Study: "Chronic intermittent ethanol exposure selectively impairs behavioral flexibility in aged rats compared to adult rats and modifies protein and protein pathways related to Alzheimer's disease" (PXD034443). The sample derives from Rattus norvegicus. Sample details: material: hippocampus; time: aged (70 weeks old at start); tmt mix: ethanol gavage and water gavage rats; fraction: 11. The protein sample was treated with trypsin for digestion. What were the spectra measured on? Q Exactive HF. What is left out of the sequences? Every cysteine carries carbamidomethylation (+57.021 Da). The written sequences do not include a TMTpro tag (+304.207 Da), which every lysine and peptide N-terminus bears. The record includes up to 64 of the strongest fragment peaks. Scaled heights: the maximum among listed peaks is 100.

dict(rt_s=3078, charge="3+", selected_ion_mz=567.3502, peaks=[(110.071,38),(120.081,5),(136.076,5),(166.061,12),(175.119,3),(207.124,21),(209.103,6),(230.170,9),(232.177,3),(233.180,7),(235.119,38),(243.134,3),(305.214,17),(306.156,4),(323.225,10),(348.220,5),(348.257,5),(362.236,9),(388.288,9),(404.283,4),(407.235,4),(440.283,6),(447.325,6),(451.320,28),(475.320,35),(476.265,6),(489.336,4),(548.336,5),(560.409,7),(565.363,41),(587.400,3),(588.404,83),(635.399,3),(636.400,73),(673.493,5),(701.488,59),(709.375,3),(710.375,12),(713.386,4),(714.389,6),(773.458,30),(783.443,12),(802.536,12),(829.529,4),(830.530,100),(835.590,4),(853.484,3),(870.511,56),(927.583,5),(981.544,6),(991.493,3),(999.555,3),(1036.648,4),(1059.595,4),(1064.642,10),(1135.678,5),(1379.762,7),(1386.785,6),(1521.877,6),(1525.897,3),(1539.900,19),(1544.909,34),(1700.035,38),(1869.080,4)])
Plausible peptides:
  GLLLEPHANK - confident, 99%
Mods: only the fixed ones; Calculated monoisotopic mass: 1699.0278 Da; Error: +0.6 ppm; Bond coverage: 9 of 9; Precursor neutral mass: 1699.029 Da; Order taken from the database: none
Matched peaks: b5 = 830.530 | b3 = 588.404 | y3 = 636.400 | b4 = 701.488 | y5 = 870.511 | y2 = 565.363 | imm H = 110.071 | p = 1700.035 | internal-PH = 235.119 | b2 = 475.320 | y4 = 773.458 | y1 = 451.320 | internal-PH-CO = 207.124 | intact tag = 305.214 | a5 = 802.536 | b7 = 1064.642 | b1 = 362.236 | a3 = 560.409 | a2 = 447.325 | internal-HA = 209.103 | y6-H2O = 981.544 | b8 = 1135.678 | y2-NH3 = 548.336 | a4 = 673.493 | b6 = 927.583 | a7 = 1036.648 | internal-PHA = 306.156 | y5-NH3 = 853.484 | y6 = 999.555 | internal-LE = 243.134